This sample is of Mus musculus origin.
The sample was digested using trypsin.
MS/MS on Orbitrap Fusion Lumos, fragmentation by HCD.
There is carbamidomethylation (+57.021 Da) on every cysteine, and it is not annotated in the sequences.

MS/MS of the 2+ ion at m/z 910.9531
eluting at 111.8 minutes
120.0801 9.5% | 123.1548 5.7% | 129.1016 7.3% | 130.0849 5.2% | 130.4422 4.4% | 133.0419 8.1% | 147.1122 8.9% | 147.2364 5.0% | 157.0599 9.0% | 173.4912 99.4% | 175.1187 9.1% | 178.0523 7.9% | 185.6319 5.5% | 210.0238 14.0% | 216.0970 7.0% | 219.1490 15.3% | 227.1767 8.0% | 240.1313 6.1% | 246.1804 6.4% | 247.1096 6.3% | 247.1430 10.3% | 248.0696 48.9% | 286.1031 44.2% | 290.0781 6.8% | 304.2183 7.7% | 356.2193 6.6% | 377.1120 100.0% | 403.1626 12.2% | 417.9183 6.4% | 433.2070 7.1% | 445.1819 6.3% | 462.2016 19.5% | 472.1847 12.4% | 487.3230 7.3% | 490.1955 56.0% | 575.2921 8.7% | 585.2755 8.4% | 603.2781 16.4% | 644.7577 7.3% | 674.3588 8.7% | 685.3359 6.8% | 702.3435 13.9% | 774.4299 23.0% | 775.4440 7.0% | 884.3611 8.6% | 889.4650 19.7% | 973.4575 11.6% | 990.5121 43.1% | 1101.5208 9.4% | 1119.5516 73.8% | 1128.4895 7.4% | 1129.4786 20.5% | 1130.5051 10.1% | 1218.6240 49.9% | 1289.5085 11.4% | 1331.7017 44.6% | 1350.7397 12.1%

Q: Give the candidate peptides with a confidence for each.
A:
- SCEILVETDASEQLVK (prob. 0.99)

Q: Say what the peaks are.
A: y1-H2O at 129.1016, y1-NH3 at 130.0849, imm C(cam) at 133.0419, y1 at 147.1122, IL internal at 227.1767, y2 at 246.1804, b2 at 248.0696, CE internal at 290.0781, EIL internal at 356.2193, b3 at 377.1120, CEI internal at 403.1626, a4 at 462.2016, b4-H2O at 472.1847, y4 at 487.3230, b4 at 490.1955, b5-H2O at 585.2755, b5 at 603.2781, b6 at 702.3435, y7 at 774.4299, y8 at 889.4650, y9 at 990.5121, y10 at 1119.5516, y11 at 1218.6240, y12 at 1331.7017

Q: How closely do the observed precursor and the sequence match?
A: By calculation the m/z is 910.9509, which means an error of +2.4 ppm.

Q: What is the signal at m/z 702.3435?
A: Assignment for m/z 702.3435: b6, i.e. the first 6 residues (SCEILV), charge 1+.